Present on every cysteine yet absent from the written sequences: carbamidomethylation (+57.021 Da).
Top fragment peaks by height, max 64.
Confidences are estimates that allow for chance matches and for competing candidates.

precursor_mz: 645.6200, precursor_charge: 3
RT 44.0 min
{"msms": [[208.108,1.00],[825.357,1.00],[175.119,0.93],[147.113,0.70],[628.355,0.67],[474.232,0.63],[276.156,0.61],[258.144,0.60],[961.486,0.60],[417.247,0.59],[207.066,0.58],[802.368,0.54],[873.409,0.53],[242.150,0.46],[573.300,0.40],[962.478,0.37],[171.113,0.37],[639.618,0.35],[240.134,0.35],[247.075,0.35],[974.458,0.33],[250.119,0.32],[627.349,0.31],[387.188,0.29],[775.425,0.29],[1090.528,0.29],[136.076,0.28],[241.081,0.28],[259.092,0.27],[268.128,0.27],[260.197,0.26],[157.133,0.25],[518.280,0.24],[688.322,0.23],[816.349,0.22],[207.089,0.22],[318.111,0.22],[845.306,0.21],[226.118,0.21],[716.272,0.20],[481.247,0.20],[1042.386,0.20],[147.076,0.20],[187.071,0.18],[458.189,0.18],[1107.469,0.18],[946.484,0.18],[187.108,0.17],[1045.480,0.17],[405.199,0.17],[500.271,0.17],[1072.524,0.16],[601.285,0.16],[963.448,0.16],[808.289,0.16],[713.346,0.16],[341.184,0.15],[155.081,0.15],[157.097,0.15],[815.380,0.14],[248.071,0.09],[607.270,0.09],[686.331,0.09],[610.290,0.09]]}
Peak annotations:
147.113 → y1 +K
276.156 → y2 +E
405.199 → y3 +E
518.280 → y4 +L
775.425 → y6 +EK
961.486 → y8 +GE
481.247 → y8 2+
1090.528 → y9 +E
610.290 → y10 2+ +E
825.357 → y14 2+
458.189 → b4
716.272 → b6 +EE
387.188 → y3-H2O
500.271 → y4-H2O
1072.524 → y9-H2O
601.285 → y10-H2O 2+
816.349 → y14-H2O 2+
268.128 → b2-H2O
258.144 → a2
639.618 → precursor-H2O 3+
Assignment: [Acetyl]-DKGDEEEEGEEKLEEK
Confidence: secure, 99%
Mods: acetylation on the N-terminus | Theoretical neutral mass: 1933.8276 Da | Error: +5.4 ppm | Share of listed intensity explained: 33% | Backbone bonds with an ion: 10 of 15 | Protein match: Calnexin (CANX, P27824) | Residues: 536-551 | Measured neutral mass: 1933.838 Da | Order taken from the database: D1-K2, G3-D4, G9-E10, E11-K12

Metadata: Biological source: Homo sapiens. Recorded for this sample: strain: OVISE; material: cultured cells; genotype: ARID1A mutant with tet-inducible wild-type ARID1A; treatment: vehicle (DMSO); time: 96 h; medium: RPMI 1640 with 10% fetal calf serum. enzyme=trypsin. Tandem mass spectra were obtained by HCD.